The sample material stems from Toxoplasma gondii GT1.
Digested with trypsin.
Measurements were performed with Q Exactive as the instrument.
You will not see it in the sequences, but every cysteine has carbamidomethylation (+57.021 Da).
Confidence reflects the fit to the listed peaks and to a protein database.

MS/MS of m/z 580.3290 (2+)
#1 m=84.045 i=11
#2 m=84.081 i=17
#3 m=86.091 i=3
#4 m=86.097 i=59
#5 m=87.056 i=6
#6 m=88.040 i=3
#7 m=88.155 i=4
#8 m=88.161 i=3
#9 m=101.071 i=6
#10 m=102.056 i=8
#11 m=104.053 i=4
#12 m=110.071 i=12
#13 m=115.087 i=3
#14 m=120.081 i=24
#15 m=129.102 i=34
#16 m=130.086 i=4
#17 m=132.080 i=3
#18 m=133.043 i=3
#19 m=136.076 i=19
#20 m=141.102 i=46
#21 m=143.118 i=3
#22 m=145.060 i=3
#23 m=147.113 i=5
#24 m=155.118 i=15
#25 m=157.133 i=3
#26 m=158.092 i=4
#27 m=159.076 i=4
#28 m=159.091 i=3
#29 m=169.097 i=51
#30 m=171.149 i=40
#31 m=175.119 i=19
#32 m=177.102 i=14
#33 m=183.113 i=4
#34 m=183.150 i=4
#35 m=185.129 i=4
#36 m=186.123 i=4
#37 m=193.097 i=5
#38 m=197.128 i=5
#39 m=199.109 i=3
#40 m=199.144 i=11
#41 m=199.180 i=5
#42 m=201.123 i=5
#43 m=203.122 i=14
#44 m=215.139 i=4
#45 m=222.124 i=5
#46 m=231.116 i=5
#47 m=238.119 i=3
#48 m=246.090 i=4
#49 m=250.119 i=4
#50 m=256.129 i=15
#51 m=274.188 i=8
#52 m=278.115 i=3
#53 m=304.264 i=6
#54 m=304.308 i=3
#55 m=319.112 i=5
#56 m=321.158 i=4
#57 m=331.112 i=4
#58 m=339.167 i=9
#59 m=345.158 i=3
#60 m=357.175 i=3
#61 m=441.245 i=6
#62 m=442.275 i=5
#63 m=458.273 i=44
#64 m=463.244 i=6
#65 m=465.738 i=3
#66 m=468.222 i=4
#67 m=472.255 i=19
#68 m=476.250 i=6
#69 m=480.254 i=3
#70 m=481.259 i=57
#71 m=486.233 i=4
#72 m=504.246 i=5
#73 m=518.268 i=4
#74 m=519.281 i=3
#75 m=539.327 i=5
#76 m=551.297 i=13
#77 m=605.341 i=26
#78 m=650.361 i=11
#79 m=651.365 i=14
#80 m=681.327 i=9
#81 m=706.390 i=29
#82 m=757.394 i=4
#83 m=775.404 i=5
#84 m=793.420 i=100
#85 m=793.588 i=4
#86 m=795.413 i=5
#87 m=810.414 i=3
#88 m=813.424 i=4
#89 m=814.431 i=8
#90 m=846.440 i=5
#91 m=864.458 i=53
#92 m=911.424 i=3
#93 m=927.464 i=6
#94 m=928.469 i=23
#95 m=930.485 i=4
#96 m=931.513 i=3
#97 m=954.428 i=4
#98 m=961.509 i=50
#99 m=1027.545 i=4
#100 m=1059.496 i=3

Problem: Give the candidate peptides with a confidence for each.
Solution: VVPASTFPSVR, probability 99%

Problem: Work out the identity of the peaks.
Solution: y1 = 175.119, y2 = 274.188, y4 = 458.273, y5 = 605.341, y6 = 706.390, y7 = 793.420, y8 = 864.458, y9 = 961.509, y9(2+) = 481.259, b2 = 199.144, y1-17 = 158.092, y4-17 = 441.245, y7-18 = 775.404, y8-18 = 846.440, y9-18(2+) = 472.255, a2 = 171.149, PA-28 internal = 141.102, AS internal = 159.076, PA internal = 169.097, VP internal = 197.128, PAS-18 internal = 238.119, PAS internal = 256.129, PAST internal = 357.175, PASTF internal = 504.246, F immonium = 120.081

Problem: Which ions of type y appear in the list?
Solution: y1, y2, y4, y5, y6, y7, y8 and y9.

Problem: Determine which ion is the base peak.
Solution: m/z 793.420: y7, the last 7 residues (STFPSVR), charge 1+.

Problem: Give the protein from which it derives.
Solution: Beta'-coat protein (TGGT1_235020, S7UVW7), residues 898 to 908.